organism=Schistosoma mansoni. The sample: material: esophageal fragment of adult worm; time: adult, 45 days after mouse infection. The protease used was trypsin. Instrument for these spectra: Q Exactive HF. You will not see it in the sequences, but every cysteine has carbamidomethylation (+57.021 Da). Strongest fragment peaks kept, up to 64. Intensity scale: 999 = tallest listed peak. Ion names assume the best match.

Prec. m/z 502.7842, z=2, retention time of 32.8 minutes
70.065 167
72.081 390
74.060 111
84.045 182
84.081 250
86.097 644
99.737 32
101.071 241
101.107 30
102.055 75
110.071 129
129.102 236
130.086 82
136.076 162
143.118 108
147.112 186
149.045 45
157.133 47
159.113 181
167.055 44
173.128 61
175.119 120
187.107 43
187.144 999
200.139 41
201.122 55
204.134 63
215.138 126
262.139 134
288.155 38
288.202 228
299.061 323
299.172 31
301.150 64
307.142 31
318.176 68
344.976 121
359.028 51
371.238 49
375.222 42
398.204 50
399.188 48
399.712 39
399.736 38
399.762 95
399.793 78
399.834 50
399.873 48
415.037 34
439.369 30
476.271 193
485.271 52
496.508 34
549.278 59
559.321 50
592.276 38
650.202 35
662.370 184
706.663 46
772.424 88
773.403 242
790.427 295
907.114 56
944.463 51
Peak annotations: 147.112 -> y1 | 262.139 -> y2 | 375.222 -> y3 | 476.271 -> y4 | 662.370 -> y6 | 790.427 -> y7 | 215.138 -> b2 | 129.102 -> y1-H2O | 130.086 -> y1-NH3 | 772.424 -> y7-H2O | 773.403 -> y7-NH3 | 74.060 -> a1 | 187.144 -> a2 | 159.113 -> internal-SV-CO | 173.128 -> internal-VT-CO | 187.107 -> internal-SV | 201.122 -> internal-VT | 288.155 -> internal-SVT | 72.081 -> immonium V | 84.045 -> immonium Q-NH3 | 84.081 -> immonium K-NH3 | 86.097 -> immonium L/I | 101.071 -> immonium Q | 101.107 -> immonium K
Best candidate: TLQSVTIDK [99%]
Modifications: none
Formula: C43H77N11O16
Calculated mass: 1003.5550 Da
Matched intensity: 63%
Bonds covered: 6 of 8
Residues whose order the peaks leave open: T1-L2, S4-V5